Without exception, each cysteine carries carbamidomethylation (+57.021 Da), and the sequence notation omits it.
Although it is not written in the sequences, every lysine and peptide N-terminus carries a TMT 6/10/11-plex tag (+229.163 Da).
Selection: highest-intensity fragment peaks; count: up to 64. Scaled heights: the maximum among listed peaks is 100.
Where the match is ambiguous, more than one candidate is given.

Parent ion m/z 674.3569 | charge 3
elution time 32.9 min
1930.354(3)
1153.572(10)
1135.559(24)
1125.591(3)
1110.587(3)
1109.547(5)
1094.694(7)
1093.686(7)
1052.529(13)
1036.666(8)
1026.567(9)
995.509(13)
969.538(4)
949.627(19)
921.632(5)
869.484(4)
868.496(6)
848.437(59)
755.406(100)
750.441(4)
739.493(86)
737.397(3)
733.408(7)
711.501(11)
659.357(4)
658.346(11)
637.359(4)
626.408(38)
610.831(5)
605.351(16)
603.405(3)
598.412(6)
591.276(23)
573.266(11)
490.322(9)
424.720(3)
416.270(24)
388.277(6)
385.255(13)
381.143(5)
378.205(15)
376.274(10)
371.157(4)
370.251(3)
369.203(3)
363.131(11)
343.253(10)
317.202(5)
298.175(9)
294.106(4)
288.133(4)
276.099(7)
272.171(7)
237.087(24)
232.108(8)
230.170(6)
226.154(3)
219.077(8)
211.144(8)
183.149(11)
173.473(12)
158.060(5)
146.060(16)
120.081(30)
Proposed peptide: IFDQDFGTLPGTDLPR (near certain)
Modifications: only the fixed ones
Share of listed intensity explained: 48%
Cleavages seen: 12 of 15
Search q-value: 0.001
Neutral mass: 2020.049 Da
Order not shown by the fragments: G11-D13, P15-R16
Ions assigned: 272.171 [y2] | 385.255 [y3] | 658.346 [y6] | 755.406 [y7] | 378.205 [y7^2+] | 868.496 [y8] | 969.538 [y9] | 1026.567 [y10] | 343.253 [b1] | 490.322 [b2] | 605.351 [b3] | 733.408 [b4] | 848.437 [b5] | 995.509 [b6] | 1052.529 [b7] | 1153.572 [b8] | 737.397 [y7-H2O] | 369.203 [y7-H2O^2+] | 1135.559 [b8-H2O] | 183.149 [internal LP-CO] | 211.144 [internal LP] | 371.157 [internal PGTD] | 120.081 [F immonium] | 230.170 [cleaved tag]

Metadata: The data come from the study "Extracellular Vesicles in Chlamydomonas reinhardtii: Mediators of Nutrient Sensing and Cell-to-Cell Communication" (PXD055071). The origin of the sample is Chlamydomonas reinhardtii. Sample details: material: extracellular vesicles from culture medium. The enzyme used for digestion was trypsin. Run on Orbitrap Fusion, fragmented with HCD.